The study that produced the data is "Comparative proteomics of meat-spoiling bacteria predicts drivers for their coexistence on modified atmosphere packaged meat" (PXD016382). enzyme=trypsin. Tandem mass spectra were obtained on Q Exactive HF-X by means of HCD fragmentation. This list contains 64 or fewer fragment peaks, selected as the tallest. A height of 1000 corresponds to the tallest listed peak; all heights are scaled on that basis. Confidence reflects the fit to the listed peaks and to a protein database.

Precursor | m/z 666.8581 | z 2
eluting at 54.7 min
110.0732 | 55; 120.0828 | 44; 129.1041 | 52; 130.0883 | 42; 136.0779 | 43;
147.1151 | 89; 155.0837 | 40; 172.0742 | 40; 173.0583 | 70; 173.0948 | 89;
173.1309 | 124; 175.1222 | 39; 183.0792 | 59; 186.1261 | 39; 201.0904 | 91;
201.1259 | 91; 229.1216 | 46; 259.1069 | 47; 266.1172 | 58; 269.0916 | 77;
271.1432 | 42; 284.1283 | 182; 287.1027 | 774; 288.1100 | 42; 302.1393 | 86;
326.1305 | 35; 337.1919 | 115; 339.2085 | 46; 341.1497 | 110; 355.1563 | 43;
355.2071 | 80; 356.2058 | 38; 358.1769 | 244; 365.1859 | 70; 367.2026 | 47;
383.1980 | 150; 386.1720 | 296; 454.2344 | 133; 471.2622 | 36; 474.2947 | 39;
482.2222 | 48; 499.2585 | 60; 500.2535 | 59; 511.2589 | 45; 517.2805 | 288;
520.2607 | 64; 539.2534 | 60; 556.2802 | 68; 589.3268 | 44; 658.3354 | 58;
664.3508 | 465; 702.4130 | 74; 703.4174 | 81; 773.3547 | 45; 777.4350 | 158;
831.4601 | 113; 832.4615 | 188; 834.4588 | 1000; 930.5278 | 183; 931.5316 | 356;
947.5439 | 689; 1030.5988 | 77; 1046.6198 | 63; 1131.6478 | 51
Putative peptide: DGNVLGIFPSGTR [high, 99%]
PTMs: none
Calculated mass: 1331.6834 Da
Error: +13.7 ppm
Protein match: 1-acyl-sn-glycerol-3-phosphate acyltransferase (plsC, A0A1D2KTF0)
Position in protein: 103-115
Species: Brochothrix thermosphacta
Precursor neutral mass: 1331.702 Da
Marked peaks: 120.0828 (Imm-F); 172.0742 (internal GN); 173.0583 (b2); 175.1222 (y1); 259.1069 (a3); 269.0916 (b3-H2O); 271.1432 (internal GNV); 287.1027 (b3); 358.1769 (a4); 386.1720 (b4); 471.2622 (a5); 499.2585 (b5); 500.2535 (y5-NH3); 517.2805 (y5); 539.2534 (b6-NH3); 556.2802 (b6); 664.3508 (y6); 777.4350 (y7); 834.4588 (y8); 947.5439 (y9); 1046.6198 (y10)